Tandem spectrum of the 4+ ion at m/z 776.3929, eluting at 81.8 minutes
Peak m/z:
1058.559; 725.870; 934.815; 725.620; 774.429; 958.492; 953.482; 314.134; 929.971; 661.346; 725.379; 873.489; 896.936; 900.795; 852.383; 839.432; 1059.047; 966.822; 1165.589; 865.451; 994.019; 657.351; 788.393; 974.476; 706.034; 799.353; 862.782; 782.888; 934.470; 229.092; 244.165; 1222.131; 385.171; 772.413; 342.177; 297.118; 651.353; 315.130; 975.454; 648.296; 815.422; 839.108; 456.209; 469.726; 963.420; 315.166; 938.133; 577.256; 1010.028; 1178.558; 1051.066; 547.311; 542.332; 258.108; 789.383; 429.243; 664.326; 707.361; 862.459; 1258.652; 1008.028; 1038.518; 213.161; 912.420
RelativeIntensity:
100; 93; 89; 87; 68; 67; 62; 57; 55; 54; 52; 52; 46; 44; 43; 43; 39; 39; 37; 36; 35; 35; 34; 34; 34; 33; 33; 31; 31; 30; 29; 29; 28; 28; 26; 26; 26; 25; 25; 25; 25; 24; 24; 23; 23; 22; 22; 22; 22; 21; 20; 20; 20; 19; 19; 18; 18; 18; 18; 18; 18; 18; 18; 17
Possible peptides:
  GFPTDAALDDIKEWLEDKGQVLNIQMR (confidence 99%)
Modifications: none | Molecular formula: C137H216N36O44S | Calculated mass: 3101.5492 Da | Bond coverage: 15 of 26 | Protein: Lupus La protein homolog (SSB, P10881) | Position in protein: 117-143 | Stretches of unproven order: G1-F2, D9-I11, L15-E16, D17-K18, G19-Q20, N23-R27
Fragment assignments: 258.108 [internal-DAA], 314.134 [internal-PTD], 385.171 [internal-PTDA], 456.209 [internal-PTDAA], 651.353 [y11++], 661.346 [y5], 707.361 [y12-NH3++], 772.413 [y13++], 774.429 [y6], 862.459 [y22+++], 865.451 [y14++], 873.489 [y7], 900.795 [y23+++], 929.971 [y15++], 934.470 [y24+++], 966.822 [y25+++], 994.019 [y16++], 1058.559 [y9], 1165.589 [y19++], 1222.131 [y20++]

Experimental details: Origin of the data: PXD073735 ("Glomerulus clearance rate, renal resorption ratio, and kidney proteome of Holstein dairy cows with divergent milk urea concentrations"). Sample: Bos taurus. Sample conditions: strain: German Holstein; material: kidney cortex and medulla; medium: total mixed ration, 15% crude protein. Cleavage enzyme: trypsin. Acquisition instrument: Q Exactive HF.